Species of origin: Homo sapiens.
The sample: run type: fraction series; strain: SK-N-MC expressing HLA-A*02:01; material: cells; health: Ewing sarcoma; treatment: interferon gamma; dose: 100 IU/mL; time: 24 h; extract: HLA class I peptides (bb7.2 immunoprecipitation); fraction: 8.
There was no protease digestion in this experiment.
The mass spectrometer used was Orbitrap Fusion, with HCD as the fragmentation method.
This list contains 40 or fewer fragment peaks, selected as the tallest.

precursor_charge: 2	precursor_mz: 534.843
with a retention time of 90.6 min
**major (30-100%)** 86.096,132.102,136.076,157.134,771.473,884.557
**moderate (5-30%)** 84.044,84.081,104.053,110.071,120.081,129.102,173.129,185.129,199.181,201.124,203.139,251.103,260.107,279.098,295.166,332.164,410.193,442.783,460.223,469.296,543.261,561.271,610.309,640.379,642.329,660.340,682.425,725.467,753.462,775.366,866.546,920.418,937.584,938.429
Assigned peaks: 84.044 is immonium E-H2O | 86.096 is immonium L/I | 132.102 is y1 | 157.134 is a2 | 185.129 is b2 | 203.139 is y2 | 442.783 is y8²⁺ | 469.296 is b9²⁺ | 640.379 is b6 | 725.467 is a7 | 753.462 is b7 | 771.473 is y7 | 866.546 is b8 | 884.557 is y8 | 937.584 is b9
Top hit: ALLGERLLAL
Match confidence: 99%
Lower-ranked matches: none
Modified residues: none | Chemical formula: C49H89N13O13 | Monoisotopic mass: 1067.6703 Da | Intensity explained: 51% | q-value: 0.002 | Species: Homo sapiens
Probably co-isolated: SLMQTVDYL (2+, m/z 535.27): 201.124 is b2 | 295.166 is y2 | 332.164 is b3 | 410.193 is y3 | 460.223 is b4 | 561.271 is b5 | 610.309 is y5 | 660.340 is b6 | 775.366 is b7 | 938.429 is b8